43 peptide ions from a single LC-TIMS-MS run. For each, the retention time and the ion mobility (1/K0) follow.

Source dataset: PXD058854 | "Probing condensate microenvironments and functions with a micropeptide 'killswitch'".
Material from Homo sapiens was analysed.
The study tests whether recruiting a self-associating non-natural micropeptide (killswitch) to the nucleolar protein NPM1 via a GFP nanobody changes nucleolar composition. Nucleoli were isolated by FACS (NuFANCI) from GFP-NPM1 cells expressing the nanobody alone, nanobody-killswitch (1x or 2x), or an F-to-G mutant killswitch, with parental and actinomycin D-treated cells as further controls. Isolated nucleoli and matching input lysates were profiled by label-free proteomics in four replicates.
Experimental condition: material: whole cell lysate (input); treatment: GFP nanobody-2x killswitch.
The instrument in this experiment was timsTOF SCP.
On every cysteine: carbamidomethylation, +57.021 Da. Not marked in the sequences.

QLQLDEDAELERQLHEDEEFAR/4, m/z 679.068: 40.7 min, 1/K0 0.904
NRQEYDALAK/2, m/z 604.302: 14.4 min, 1/K0 0.906
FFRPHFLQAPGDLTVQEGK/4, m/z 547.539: 39.0 min, 1/K0 0.868
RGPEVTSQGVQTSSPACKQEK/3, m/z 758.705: 13.6 min, 1/K0 0.993
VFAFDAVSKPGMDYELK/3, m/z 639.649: 42.1 min, 1/K0 0.875
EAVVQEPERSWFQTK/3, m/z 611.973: 32.6 min, 1/K0 0.855
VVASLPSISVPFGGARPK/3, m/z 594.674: 44.0 min, 1/K0 0.920
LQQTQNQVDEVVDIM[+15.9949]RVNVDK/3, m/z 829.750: 46.4 min, 1/K0 1.023
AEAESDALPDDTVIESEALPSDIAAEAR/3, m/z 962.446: 47.4 min, 1/K0 1.041
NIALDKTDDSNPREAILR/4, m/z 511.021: 27.7 min, 1/K0 0.823
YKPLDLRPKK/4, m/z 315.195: 16.1 min, 1/K0 0.647
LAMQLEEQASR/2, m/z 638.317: 26.0 min, 1/K0 0.924
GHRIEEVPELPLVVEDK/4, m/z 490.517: 39.3 min, 1/K0 0.799
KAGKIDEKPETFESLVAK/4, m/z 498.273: 27.5 min, 1/K0 0.837
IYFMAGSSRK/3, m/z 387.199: 22.6 min, 1/K0 0.720
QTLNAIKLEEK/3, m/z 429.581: 24.2 min, 1/K0 0.747
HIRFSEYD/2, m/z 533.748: 19.9 min, 1/K0 0.855
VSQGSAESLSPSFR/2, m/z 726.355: 26.3 min, 1/K0 0.988
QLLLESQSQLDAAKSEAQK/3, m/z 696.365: 30.5 min, 1/K0 0.976
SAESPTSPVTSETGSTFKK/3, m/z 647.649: 20.7 min, 1/K0 0.864
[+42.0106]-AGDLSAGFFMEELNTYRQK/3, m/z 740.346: 57.8 min, 1/K0 0.958
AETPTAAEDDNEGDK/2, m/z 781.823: 11.8 min, 1/K0 1.000
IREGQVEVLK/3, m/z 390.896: 19.7 min, 1/K0 0.751
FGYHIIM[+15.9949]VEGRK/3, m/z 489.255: 29.9 min, 1/K0 0.767
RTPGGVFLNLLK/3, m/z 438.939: 44.4 min, 1/K0 0.764
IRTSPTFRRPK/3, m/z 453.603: 12.4 min, 1/K0 0.783
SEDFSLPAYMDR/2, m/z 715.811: 39.8 min, 1/K0 0.968
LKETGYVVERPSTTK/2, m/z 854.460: 16.8 min, 1/K0 1.168
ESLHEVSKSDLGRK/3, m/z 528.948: 13.2 min, 1/K0 0.804
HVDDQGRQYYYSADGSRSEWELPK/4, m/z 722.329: 29.9 min, 1/K0 0.995
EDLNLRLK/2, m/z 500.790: 25.4 min, 1/K0 0.853
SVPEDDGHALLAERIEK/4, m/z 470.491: 27.5 min, 1/K0 0.765
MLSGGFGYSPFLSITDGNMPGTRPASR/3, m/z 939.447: 51.8 min, 1/K0 1.023
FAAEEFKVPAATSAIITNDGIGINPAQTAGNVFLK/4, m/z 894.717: 56.6 min, 1/K0 1.132
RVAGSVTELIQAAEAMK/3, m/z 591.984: 48.1 min, 1/K0 0.873
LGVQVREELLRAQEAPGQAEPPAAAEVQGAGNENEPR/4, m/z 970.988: 36.1 min, 1/K0 1.189
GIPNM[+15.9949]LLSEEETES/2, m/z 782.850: 44.3 min, 1/K0 1.014
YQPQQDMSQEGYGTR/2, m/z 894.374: 18.2 min, 1/K0 1.063
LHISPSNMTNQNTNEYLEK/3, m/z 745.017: 29.9 min, 1/K0 0.944
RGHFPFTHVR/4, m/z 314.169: 16.7 min, 1/K0 0.654
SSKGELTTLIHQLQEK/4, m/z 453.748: 38.0 min, 1/K0 0.795
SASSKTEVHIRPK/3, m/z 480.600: 11.2 min, 1/K0 0.785
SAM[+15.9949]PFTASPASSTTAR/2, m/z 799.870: 28.5 min, 1/K0 1.029